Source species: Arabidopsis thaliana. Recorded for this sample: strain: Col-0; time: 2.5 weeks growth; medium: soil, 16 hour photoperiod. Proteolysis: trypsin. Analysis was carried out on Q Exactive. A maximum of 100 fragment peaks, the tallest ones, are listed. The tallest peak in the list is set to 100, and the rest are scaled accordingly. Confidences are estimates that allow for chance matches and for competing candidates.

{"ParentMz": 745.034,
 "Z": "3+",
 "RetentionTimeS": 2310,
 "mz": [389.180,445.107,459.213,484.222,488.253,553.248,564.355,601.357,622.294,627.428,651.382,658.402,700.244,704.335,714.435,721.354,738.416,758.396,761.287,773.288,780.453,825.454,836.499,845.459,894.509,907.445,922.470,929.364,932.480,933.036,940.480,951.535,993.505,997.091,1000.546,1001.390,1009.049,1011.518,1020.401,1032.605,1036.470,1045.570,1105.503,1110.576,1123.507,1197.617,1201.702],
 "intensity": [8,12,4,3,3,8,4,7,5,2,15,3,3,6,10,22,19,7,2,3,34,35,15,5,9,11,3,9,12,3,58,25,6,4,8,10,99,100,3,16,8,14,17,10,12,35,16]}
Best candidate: SDKQYVWESVADSSSYLIR (99%)
Formula: C99H149N25O34; Theoretical neutral mass: 2232.0699 Da; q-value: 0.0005; Order taken from the database: S1-Q4, Y16-R19
Explained peaks: y9 = 1011.518; y8 = 940.480; y11 = 1197.617; y7 = 825.454; b6 = 721.354; y6 = 738.416; b9-18 = 1105.503; y5 = 651.382; b9 = 1123.507; b7 = 907.445; y10 = 1110.576; b8 = 1036.470; b9-18^2+ = 553.248; y9-18 = 993.505; b6-17 = 704.335; b5 = 622.294; b4 = 459.213; y4 = 564.355; y8-18 = 922.470